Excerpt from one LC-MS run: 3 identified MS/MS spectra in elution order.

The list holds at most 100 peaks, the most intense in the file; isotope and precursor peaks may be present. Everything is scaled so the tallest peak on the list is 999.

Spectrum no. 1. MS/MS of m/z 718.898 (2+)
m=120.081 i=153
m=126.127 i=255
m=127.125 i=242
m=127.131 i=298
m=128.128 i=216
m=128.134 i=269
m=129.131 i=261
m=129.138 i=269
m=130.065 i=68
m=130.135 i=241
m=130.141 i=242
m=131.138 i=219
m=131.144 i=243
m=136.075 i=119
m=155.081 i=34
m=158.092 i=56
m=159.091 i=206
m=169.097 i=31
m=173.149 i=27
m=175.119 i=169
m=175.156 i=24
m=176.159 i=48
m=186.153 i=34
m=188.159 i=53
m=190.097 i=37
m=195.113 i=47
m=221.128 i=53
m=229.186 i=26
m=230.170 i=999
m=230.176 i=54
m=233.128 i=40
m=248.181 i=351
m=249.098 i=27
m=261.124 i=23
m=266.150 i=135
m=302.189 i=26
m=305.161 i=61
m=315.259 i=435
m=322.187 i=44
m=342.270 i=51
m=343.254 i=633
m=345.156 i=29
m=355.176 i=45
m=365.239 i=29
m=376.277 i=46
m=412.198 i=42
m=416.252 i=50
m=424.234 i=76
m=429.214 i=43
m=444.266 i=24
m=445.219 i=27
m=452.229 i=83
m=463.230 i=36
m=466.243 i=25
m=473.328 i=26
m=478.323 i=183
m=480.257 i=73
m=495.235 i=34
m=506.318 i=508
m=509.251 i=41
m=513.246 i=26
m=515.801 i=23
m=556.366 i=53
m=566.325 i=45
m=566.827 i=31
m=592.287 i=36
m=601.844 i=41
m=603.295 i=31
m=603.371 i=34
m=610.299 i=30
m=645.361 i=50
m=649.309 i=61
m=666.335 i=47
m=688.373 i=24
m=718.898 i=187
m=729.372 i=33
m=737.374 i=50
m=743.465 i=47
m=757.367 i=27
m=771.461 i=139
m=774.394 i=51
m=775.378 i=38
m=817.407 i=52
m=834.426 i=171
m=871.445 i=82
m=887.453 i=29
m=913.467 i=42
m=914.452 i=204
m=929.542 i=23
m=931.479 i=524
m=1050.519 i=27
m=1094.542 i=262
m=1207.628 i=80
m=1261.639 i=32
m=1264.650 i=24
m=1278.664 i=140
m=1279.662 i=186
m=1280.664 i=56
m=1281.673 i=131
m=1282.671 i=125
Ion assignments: 175.119 (y1 +R); 322.187 (y2 +F); 480.257 (y4 +GT); 666.335 (y5 +W); 737.374 (y6 +A); 834.426 (y7 +P); 931.479 (y8 +P); 466.243 (y8²⁺); 1094.542 (y9 +Y); 343.254 (b1 +[+229.1629]-L); 506.318 (b2 +Y); 603.371 (b3 +P); 771.461 (b5 +PA); 158.092 (y1-NH3); 305.161 (y2-NH3); 463.230 (y4-NH3); 649.309 (y5-NH3); 817.407 (y7-NH3); 913.467 (y8-H2O); 914.452 (y8-NH3); 315.259 (a1); 478.323 (a2); 743.465 (a5); 718.898 (parent²⁺); 169.097 (int. PA); 195.113 (int. PP); 233.128 (int. YP-CO); 261.124 (int. YP); 266.150 (int. PPA); 345.156 (int. WGT); 355.176 (int. PAW); 412.198 (int. PAWG); 429.214 (int. YPPA); 452.229 (int. PPAW); 509.251 (int. PPAWG); 513.246 (int. PAWGT); 610.299 (int. PPAWGT); 120.081 (immonium F); 136.075 (immonium Y); 159.091 (immonium W); 230.170 (intact tag); 126.127 (reporter ion); 127.125 (reporter ion); 127.131 (reporter ion); 128.128 (reporter ion); 128.134 (reporter ion); 129.131 (reporter ion); 129.138 (reporter ion); 130.135 (reporter ion); 130.141 (reporter ion); 131.138 (reporter ion); 131.144 (reporter ion)
Peptide call: [+229.1629]-LYPPAWGTFR (firm, 99%)
Chemical formula: C68[13C]4H102N15[15N]O15 | Bonds covered: 8 of 9

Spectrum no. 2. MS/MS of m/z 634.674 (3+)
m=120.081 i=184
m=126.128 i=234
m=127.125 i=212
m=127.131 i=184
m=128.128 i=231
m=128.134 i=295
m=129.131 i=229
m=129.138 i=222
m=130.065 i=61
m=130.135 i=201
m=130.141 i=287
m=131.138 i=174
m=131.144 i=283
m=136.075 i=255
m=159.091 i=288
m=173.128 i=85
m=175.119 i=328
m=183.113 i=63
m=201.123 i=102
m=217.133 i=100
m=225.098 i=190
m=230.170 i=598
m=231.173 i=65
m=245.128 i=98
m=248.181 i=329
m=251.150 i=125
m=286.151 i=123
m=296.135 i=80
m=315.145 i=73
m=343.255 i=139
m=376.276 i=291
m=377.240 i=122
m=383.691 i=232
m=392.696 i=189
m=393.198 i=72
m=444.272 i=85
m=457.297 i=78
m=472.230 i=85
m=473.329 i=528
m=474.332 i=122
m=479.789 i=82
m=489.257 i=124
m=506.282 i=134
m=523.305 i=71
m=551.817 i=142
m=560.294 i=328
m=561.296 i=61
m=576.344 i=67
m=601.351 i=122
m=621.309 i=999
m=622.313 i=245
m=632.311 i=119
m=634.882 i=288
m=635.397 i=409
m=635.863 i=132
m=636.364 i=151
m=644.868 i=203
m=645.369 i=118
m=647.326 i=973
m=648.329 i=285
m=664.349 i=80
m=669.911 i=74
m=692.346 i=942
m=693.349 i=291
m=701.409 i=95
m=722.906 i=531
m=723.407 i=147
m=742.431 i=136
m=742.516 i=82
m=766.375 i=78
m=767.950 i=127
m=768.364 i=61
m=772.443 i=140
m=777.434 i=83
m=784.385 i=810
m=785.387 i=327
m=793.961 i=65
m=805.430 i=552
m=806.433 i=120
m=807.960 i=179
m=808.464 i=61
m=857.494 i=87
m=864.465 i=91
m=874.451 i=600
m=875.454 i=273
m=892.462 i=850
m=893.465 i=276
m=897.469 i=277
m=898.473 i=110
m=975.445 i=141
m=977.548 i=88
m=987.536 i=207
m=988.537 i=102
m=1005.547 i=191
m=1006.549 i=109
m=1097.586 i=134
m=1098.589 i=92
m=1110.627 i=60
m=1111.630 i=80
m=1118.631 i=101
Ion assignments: 175.119 (y1 +R); 489.257 (y3 +WQ); 560.294 (y4 +A); 647.326 (y5 +S); 784.385 (y6 +H); 392.696 (y6²⁺); 897.469 (y7 +I); 1097.586 (y9 +SL); 377.240 (b1 +[+229.1629]-F); 506.282 (b2 +E); 621.309 (b3 +D); 692.346 (b4 +A); 805.430 (b5 +L); 892.462 (b6 +S); 1005.547 (b7 +L); 1118.631 (b8 +I); 286.151 (y2-NH3); 472.230 (y3-NH3); 766.375 (y6-H2O); 383.691 (y6-H2O²⁺); 874.451 (b6-H2O); 987.536 (b7-H2O); 664.349 (a4); 777.434 (a5); 864.465 (a6); 977.548 (a7); 173.128 (int. LS-CO); 183.113 (int. LS-H2O); 201.123 (int. LS); 225.098 (int. HS); 251.150 (int. IH); 296.135 (int. HSA); 315.145 (int. WQ); 120.081 (immonium F); 159.091 (immonium W); 230.170 (intact tag); 126.128 (reporter ion); 127.125 (reporter ion); 127.131 (reporter ion); 128.128 (reporter ion); 128.134 (reporter ion); 129.131 (reporter ion); 129.138 (reporter ion); 130.135 (reporter ion); 130.141 (reporter ion); 131.138 (reporter ion); 131.144 (reporter ion); 231.173 (intact tag isotope); 393.198 (y6²⁺ isotope); 561.296 (y4 isotope); 622.313 (b3 isotope); 648.329 (y5 isotope); 693.349 (b4 isotope); 785.387 (y6 isotope); 806.433 (b5 isotope); 875.454 (b6-H2O isotope); 893.465 (b6 isotope); 898.473 (y7 isotope); 988.537 (b7-H2O isotope); 1006.549 (b7 isotope); 1098.589 (y9 isotope)
Peptide call: [+229.1629]-FEDALSLIHSAWQR (firm, 99%)
Chemical formula: C84[13C]4H133N22[15N]O24 | Bonds covered: 12 of 13

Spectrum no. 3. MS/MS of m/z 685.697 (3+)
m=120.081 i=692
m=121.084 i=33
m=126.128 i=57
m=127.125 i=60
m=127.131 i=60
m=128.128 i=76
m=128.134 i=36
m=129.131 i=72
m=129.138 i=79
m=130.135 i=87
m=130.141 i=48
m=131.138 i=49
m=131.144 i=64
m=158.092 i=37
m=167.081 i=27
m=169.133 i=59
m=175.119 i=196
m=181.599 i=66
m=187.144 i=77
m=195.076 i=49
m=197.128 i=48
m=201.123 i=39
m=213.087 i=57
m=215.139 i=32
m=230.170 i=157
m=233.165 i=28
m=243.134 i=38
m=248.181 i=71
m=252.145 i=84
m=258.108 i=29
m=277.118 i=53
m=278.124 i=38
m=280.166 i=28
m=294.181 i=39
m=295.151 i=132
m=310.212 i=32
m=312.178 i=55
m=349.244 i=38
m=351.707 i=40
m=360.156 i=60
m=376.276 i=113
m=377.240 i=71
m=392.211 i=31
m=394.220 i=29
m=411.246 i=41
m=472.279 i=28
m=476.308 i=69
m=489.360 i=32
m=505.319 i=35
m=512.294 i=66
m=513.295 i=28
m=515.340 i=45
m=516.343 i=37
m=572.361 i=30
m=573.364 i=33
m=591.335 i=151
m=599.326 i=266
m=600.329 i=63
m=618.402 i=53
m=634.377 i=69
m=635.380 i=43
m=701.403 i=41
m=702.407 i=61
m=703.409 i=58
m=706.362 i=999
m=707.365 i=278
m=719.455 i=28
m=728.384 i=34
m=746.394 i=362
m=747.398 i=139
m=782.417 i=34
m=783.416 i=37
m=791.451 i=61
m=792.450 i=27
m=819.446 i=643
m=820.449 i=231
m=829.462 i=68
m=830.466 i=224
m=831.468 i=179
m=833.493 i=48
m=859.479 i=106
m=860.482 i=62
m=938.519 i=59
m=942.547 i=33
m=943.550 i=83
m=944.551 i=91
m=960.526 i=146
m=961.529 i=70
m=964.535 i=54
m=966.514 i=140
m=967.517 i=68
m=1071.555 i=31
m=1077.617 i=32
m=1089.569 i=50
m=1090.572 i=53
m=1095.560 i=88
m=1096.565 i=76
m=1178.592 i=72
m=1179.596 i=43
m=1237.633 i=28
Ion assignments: 175.119 (y1 +R); 312.178 (y2 +H); 411.246 (y3 +V); 512.294 (y4 +T); 599.326 (y5 +S); 746.394 (y6 +F); 859.479 (y7 +L); 960.526 (y8 +T); 1089.569 (y9 +E); 377.240 (b1 +[+229.1629]-F); 476.308 (b2 +V); 591.335 (b3 +D); 706.362 (b4 +D); 819.446 (b5 +L); 966.514 (b6 +F); 1095.560 (b7 +E); 158.092 (y1-NH3); 295.151 (y2-NH3); 394.220 (y3-NH3); 728.384 (y6-H2O); 1071.555 (y9-H2O); 1178.592 (b8-H2O); 349.244 (a1); 791.451 (a5); 938.519 (a6); 187.144 (int. TL-CO); 197.128 (int. TL-H2O); 201.123 (int. TV); 215.139 (int. TL); 277.118 (int. FE); 120.081 (immonium F); 230.170 (intact tag); 126.128 (reporter ion); 127.125 (reporter ion); 127.131 (reporter ion); 128.128 (reporter ion); 128.134 (reporter ion); 129.131 (reporter ion); 129.138 (reporter ion); 130.135 (reporter ion); 130.141 (reporter ion); 131.138 (reporter ion); 131.144 (reporter ion); 121.084 (immonium F isotope); 513.295 (y4 isotope); 600.329 (y5 isotope); 707.365 (b4 isotope); 747.398 (y6 isotope); 792.450 (a5 isotope); 820.449 (b5 isotope); 860.482 (y7 isotope); 961.529 (y8 isotope); 967.517 (b6 isotope); 1090.572 (y9 isotope); 1096.565 (b7 isotope); 1179.596 (b8-H2O isotope)
Peptide call: [+229.1629]-FVDDLFETLFSTVHR (firm, 99%)
Chemical formula: C93[13C]4H144N21[15N]O27 | Bonds covered: 14 of 14

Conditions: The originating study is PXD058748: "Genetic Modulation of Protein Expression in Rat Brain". Material from Rattus norvegicus was analysed. The sample: material: whole brain. The peptides result from digestion with trypsin. Fragment spectra were generated by HCD and measured on Orbitrap Fusion.